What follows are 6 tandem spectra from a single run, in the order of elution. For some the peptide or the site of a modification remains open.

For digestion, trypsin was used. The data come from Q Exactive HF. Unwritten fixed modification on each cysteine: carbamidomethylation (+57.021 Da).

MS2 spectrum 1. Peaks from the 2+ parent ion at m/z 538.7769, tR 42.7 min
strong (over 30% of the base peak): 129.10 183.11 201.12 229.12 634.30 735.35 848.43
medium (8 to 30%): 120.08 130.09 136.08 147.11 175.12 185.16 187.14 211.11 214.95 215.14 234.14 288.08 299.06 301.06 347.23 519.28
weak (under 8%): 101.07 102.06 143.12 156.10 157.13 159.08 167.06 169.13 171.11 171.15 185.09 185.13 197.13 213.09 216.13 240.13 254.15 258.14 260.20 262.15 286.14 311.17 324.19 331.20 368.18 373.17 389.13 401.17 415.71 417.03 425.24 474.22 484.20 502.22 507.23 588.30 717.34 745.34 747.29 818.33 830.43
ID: EVLTN(deam)GDISK (99%)
Modified residues: deamidation on N5; Intensity explained: 69%
Assigned peaks: {"201.12": "a2", "634.30": "y6", "735.35": "y7", "129.10": "y1-H2O", "229.12": "b2", "848.43": "y8", "234.14": "y2", "147.11": "y1", "519.28": "y5", "187.14": "int(LT-CO)", "215.14": "int(LT)", "211.11": "b2-H2O", "347.23": "y3", "130.09": "y1-NH3", "288.08": "int(N(deam)GD)", "717.34": "y7-H2O", "102.06": "a1", "373.17": "int(GDIS)", "425.24": "b4-H2O", "830.43": "y8-H2O", "324.19": "b3-H2O", "389.13": "int(TN(deam)GD)", "216.13": "y2-H2O", "197.13": "int(LT-H2O)", "286.14": "int(GDI)", "368.18": "y7^2", "401.17": "int(N(deam)GDI)", "415.71": "y8-H2O^2"}

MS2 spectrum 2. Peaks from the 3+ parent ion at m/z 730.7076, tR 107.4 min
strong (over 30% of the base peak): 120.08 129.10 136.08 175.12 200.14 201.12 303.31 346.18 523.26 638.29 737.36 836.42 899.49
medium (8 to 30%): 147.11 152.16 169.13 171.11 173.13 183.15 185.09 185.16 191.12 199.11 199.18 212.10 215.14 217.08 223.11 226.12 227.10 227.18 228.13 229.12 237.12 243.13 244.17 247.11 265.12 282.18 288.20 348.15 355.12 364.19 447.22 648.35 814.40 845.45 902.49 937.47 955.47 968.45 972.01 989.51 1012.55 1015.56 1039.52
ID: YTVILYGN(deam)INTTVVDFSNR (55%) or YTVILYGNIN(deam)TTVVDFSNR (30%)
Assigned peaks (first sequence): {"120.08": "imm. F", "136.08": "imm. Y", "737.36": "y6", "175.12": "y1", "523.26": "y4", "201.12": "int(TV)", "346.18": "b3-H2O", "836.42": "y7", "638.29": "y5", "200.14": "int(IN-CO)", "199.18": "int(IL-CO)", "229.12": "int(N(deam)I)", "173.13": "int(TV-CO)", "237.12": "a2", "227.18": "int(IL)", "937.47": "y8", "228.13": "int(IN)", "247.11": "b2-H2O", "364.19": "b3", "265.12": "b2"}

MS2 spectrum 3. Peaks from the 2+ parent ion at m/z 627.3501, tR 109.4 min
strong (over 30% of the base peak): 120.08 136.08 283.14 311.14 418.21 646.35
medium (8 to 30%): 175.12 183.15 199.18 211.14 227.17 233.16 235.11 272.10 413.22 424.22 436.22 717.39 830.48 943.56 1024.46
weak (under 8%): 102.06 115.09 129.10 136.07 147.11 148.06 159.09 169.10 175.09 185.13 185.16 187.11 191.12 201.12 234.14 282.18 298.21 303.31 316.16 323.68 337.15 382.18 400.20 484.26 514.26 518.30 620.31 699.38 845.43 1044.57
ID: YFILAPLW(ox)SK (75%)
Assigned peaks: {"283.14": "a2", "136.08": "imm. Y", "311.14": "b2", "120.08": "imm. F", "646.35": "y5", "418.21": "y3-H2O", "717.39": "y6", "830.48": "y7", "413.22": "int(PLW(ox))", "436.22": "y3", "943.56": "y8", "211.14": "int(PL)", "199.18": "int(IL-CO)", "183.15": "int(PL-CO)", "424.22": "b3", "227.17": "int(IL)", "234.14": "y2", "282.18": "int(LAP)", "147.11": "y1", "484.26": "int(APLW(ox))", "129.10": "y1-H2O", "298.21": "int(ILA)", "169.10": "int(AP)", "185.13": "int(LA)", "699.38": "y6-H2O", "323.68": "y5^2", "316.16": "int(LW(ox))", "159.09": "imm. W"}

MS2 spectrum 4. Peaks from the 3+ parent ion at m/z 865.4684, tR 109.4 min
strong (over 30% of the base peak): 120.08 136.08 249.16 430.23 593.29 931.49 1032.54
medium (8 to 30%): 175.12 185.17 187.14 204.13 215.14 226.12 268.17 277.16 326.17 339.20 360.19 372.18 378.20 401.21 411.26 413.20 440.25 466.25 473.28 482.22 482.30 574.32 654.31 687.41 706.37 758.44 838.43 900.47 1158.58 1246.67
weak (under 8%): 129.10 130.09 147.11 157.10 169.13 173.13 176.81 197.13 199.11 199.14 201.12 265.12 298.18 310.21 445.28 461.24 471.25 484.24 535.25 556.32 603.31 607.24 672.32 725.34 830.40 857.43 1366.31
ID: IYTLTLAPSLDSATITPQIYPEGK as its M+2 isotope (90%)
Modified residues: none; Intensity explained: 69%
Assigned peaks: {"430.23": "y4", "931.49": "y8", "1032.54": "y9", "136.08": "imm. Y", "249.16": "a2", "593.29": "y5", "215.14": "int(TL)", "413.20": "y4-NH3", "226.12": "int(PQ)", "360.19": "b3-H2O", "204.13": "y2", "277.16": "b2", "466.25": "y8^2", "339.20": "int(PQI)", "378.20": "b3", "187.14": "int(TL-CO)", "758.44": "b7-H2O", "706.37": "y6", "574.32": "b5-H2O", "440.25": "int(ITPQ)", "1246.67": "y11", "687.41": "b6-H2O", "473.28": "b4-H2O", "199.11": "int(TP)", "298.18": "int(PSL)", "265.12": "int(YT)", "129.10": "y1-H2O", "201.12": "int(SL)", "197.13": "int(TL-H2O)", "130.09": "y1-NH3", "173.13": "int(SL-CO)", "147.11": "y1"}

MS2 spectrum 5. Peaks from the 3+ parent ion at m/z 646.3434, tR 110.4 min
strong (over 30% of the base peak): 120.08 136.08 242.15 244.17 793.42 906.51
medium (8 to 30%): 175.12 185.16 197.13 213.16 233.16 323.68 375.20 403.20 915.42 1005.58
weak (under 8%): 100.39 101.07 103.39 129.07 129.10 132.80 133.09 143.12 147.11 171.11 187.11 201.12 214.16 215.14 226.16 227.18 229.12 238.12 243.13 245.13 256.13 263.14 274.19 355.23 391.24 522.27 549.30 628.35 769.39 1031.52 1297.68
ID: GALLGNNEYVLFPTGFPK (75%)
Assigned peaks: {"120.08": "imm. F", "136.08": "imm. Y", "793.42": "y7", "244.17": "y2", "242.15": "b3", "906.51": "y8", "323.68": "y6^2", "403.20": "int(FPTG)", "185.16": "int(VL-CO)", "1005.58": "y9", "213.16": "int(VL)", "915.42": "b9-NH3", "226.16": "y2-H2O", "549.30": "y5", "355.23": "b4", "147.11": "y1", "129.10": "y1-H2O", "129.07": "b2", "628.35": "y6-H2O", "1031.52": "b10", "256.13": "int(PTG)", "245.13": "int(FP)", "1297.68": "y11", "214.16": "a3", "769.39": "b8", "238.12": "int(PTG-H2O)", "171.11": "int(LG)", "263.14": "int(YV)", "101.07": "a2", "227.18": "int(LL)", "391.24": "y3", "143.12": "int(LG-CO)"}

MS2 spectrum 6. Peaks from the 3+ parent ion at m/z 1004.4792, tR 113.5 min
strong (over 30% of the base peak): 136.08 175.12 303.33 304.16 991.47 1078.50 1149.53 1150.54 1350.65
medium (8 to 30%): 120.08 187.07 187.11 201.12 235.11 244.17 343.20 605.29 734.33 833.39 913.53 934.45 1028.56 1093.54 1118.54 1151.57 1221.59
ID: DASSYAGVAQGFGSVYVSLASGTVESVDER as its M+3 isotope (90%)
Modified residues: none; Intensity explained: 72%
Assigned peaks: {"304.16": "y2", "1078.50": "y10", "136.08": "imm. Y", "1150.54": "y11 13C", "175.12": "y1", "991.47": "y9", "1149.53": "y11", "120.08": "imm. F", "734.33": "y6", "201.12": "int(SL)", "605.29": "y5", "187.11": "int(SV)", "235.11": "int(YA)", "934.45": "y8", "833.39": "y7", "187.07": "b2"}